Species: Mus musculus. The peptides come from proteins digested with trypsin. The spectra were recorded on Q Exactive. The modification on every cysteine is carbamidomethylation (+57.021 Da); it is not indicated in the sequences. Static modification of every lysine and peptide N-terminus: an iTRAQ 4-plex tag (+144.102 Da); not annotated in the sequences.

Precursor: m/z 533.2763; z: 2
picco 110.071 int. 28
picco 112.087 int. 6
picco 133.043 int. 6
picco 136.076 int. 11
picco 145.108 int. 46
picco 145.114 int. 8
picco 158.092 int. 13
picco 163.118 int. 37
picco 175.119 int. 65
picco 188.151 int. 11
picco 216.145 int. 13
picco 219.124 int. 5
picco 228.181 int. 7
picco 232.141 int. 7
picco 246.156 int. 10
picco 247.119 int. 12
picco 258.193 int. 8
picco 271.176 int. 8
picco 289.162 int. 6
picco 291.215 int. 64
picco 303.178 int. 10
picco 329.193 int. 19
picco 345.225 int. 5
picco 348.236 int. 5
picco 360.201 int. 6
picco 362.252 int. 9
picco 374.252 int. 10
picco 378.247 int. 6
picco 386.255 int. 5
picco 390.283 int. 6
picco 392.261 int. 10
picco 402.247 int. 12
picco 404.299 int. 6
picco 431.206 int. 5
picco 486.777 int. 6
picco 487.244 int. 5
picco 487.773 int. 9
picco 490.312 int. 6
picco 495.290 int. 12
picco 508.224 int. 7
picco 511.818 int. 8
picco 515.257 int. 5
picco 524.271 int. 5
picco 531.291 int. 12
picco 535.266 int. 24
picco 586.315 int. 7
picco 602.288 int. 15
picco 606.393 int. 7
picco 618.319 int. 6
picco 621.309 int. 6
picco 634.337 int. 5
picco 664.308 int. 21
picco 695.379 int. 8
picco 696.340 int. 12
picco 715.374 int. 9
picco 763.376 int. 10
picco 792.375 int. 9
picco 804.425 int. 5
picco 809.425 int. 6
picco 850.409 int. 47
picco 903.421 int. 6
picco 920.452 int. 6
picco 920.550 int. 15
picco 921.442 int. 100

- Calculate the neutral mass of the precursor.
  1064.538 Da, found by subtracting 1.00728 from the m/z and multiplying the difference by 2.

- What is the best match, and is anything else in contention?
    ASVESCIR, 99%

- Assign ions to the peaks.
  112.087 → immonium R-NH3
133.043 → immonium C(cam)
145.108 → intact tag
158.092 → y1-NH3
175.119 → y1
188.151 → a1
216.145 → b1
271.176 → y2-NH3
303.178 → b2
374.252 → a3
402.247 → b3
431.206 → y3-NH3
524.271 → precursor-H2O++
531.291 → b4
535.266 → y4
618.319 → b5
664.308 → y5
763.376 → y6
850.409 → y7

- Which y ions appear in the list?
  y1, y4, y5, y6 and y7.

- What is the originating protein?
  Inositol 1,4,5-trisphosphate-gated calcium channel ITPR1 (Itpr1, P11881), residues 1530 to 1537; number of other genes with the same peptide: 1.